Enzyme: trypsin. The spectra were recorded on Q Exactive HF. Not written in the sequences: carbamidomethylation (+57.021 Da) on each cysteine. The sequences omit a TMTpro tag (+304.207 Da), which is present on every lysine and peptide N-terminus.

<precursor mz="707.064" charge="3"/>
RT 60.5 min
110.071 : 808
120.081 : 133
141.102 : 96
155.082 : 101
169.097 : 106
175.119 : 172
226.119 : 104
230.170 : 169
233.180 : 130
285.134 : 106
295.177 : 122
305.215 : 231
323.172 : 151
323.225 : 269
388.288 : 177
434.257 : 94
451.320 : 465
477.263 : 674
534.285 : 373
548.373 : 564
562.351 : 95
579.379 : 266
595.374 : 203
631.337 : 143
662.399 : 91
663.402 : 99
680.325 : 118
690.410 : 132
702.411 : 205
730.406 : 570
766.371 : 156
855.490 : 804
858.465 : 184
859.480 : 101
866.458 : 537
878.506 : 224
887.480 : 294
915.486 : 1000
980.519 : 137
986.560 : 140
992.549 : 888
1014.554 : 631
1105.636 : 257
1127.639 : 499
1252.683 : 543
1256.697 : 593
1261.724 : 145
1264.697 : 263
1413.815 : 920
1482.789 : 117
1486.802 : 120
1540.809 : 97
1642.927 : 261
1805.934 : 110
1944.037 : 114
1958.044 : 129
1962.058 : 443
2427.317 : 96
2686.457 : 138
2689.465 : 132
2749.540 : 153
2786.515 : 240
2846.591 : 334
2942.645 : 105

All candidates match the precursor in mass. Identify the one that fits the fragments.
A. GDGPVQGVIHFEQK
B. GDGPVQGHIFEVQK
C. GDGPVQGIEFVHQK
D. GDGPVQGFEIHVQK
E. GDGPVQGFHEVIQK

A: GDGPVQGVIHFEQK.

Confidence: 0.99
Identified fragments:
- y1, 451.320
- y2, 579.379
- y4, 855.490
- y5, 992.549
- y6, 1105.636
- y8, 1261.724
- y12, 1642.927
- b2, 477.263
- b3, 534.285
- b4, 631.337
- b5, 730.406
- b6, 858.465
- b7, 915.486
- b8, 1014.554
- b9, 1127.639
- b10, 1264.697
- b12, 1540.809
- y2-NH3, 562.351
- y3-H2O, 690.410
- a5, 702.411
- a8, 986.560
- internal GP, 155.082
- internal HF, 285.134
- H immonium, 110.071
- F immonium, 120.081
- whole tag, 305.215